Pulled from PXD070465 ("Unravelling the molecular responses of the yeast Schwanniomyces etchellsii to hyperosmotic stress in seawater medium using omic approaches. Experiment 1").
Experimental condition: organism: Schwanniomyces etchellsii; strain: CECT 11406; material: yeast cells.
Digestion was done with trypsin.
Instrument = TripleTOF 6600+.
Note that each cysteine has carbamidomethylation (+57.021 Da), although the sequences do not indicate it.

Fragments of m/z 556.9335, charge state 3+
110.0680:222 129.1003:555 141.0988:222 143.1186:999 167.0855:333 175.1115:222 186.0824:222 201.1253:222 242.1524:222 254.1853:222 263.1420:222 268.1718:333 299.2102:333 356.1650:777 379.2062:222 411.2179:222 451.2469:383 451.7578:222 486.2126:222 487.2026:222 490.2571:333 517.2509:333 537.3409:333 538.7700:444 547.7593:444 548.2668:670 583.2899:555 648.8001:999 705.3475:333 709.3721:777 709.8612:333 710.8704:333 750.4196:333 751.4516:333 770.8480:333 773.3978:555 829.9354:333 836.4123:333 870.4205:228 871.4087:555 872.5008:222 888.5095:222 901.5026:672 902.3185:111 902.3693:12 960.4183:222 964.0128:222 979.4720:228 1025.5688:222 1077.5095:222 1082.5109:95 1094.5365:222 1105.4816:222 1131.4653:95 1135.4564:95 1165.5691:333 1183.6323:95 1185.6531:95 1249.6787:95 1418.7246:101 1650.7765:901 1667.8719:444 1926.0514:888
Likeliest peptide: QMIMADNDSFNVKR
Match confidence: high
Chemical formula: C69H113N21O23S2
Theoretical neutral mass: 1667.7760 Da
Precursor error: +1.6 ppm
Matched intensity: 26%
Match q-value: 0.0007
Annotated peaks: 648.80: y11++, 356.17: b3-NH3, 583.29: y10++, 538.77: y9-H2O++, 547.76: y9++, 490.26: y8++, 705.35: y12++, 750.42: y6, 1165.57: y10, 486.21: b4-H2O, 487.20: b4-NH3, 1077.51: y9-NH3, 1094.54: y9, 1135.46: b10-H2O